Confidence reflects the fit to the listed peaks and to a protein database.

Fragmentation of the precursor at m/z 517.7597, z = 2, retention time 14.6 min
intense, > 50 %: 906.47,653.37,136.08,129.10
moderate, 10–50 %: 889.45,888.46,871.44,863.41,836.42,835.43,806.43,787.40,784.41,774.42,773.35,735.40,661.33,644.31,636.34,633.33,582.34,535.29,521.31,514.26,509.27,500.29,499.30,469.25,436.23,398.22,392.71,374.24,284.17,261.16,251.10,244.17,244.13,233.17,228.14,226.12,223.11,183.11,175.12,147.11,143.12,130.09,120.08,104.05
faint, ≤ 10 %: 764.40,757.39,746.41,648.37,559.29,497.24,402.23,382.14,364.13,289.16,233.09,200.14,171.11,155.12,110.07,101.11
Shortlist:
#1 YSMALANHK, probability 0.99
Formula: C45H71N13O13S | Mass error: +3.2 ppm | Cleavages seen: 8 of 8 | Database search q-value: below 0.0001 | Taxon: Cellulophaga lytica | Measured neutral mass: 1033.505 Da
Annotated peaks: 147.11 y1 | 284.17 y2 | 398.22 y3 | 469.25 y4 | 582.34 y5 | 653.37 y6 | 784.41 y7 | 392.71 y7(2+) | 871.44 y8 | 436.23 y8(2+) | 251.10 b2 | 382.14 b3 | 129.10 y1-H2O | 130.09 y1-NH3 | 636.34 y6-NH3 | 233.09 b2-H2O | 364.13 b3-H2O | 223.11 a2 | 101.11 immonium K | 104.05 immonium M | 110.07 immonium H | 136.08 immonium Y
Probable co-eluting peptide: KAAQDFLNK (2+, m/z 517.79): 200.14 b2 | 261.16 y2 | 374.24 y3 | 514.26 b5 | 521.31 y4 | 661.33 b6 | 764.40 y6 | 774.42 b7 | 835.43 y7 | 888.46 b8 | 906.47 y8

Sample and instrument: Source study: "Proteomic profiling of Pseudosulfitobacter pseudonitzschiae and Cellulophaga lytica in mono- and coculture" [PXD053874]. Organisms in this study: Cellulophaga lytica and Pseudosulfitobacter pseudonitzschiae. Sample conditions: material: cells from agar colonies; medium: RMAR agar (1.2% agar). The proteins had been digested by trypsin. Recorded with HCD fragmentation (instrument: Orbitrap Exploris 480).